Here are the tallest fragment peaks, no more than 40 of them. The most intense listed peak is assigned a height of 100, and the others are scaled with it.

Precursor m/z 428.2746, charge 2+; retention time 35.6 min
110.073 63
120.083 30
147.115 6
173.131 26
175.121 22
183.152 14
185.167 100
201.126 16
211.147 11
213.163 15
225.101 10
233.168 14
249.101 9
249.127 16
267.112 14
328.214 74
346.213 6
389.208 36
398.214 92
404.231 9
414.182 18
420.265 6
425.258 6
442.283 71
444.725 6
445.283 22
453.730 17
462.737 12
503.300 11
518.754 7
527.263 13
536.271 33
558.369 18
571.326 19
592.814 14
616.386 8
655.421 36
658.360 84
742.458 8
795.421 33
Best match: ISPLVQAK
Match confidence: high
Other possibilities: none
Modifications: none | Elemental formula: C39H70N10O11 | Monoisotopic mass: 854.5226 Da | Error: +14.1 ppm | Matched intensity: 21%
Assignments: 147.115 -> y1, 173.131 -> a2, 201.126 -> b2, 328.214 -> y6^2, 346.213 -> y3, 445.283 -> y4, 558.369 -> y5, 655.421 -> y6, 742.458 -> y7
Likely co-fragmented peptide: VIFEHSEPAVR, charge 3, m/z 428.57; its peaks: 175.121 -> y1, 213.163 -> b2, 442.283 -> y4, 571.326 -> y5, 658.360 -> y6, 795.421 -> y7

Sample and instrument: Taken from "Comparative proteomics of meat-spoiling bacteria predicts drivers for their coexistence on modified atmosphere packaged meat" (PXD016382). The sample: material: bacterial cells; medium: meat simulation medium; time: exponential growth phase. The digesting enzyme was trypsin. Recorded with HCD fragmentation (instrument: Q Exactive HF-X).